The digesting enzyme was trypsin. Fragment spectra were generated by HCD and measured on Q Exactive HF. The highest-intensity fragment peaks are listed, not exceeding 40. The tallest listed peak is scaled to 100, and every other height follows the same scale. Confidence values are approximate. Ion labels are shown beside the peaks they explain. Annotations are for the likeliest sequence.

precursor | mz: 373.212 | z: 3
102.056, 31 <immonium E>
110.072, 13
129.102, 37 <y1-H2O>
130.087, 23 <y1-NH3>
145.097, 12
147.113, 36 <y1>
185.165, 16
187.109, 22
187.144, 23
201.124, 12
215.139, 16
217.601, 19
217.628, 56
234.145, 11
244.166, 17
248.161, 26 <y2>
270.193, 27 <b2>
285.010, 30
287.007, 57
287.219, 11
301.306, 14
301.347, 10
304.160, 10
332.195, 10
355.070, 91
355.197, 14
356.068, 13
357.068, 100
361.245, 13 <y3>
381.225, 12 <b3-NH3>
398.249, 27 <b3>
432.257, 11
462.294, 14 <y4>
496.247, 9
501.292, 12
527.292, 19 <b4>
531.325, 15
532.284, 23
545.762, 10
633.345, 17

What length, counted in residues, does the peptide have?
It has 9 residues.

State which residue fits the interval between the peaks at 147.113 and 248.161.
Peak-to-peak difference 101.048; matches threonine (T), residue mass 101.048.

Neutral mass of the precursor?
Applying (m/z − 1.00728) × 3 yields 1116.614 Da.

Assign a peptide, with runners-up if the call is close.
RLQEETLTK 0.99

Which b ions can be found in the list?
b2, b3 and b4.

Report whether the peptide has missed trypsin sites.
1 (after R1).

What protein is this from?
KH domain-containing, RNA-binding, signal transduction-associated protein 3 (Khdrbs3, Q9R226), residues 86 to 94.

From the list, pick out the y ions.
y1, y2, y3 and y4.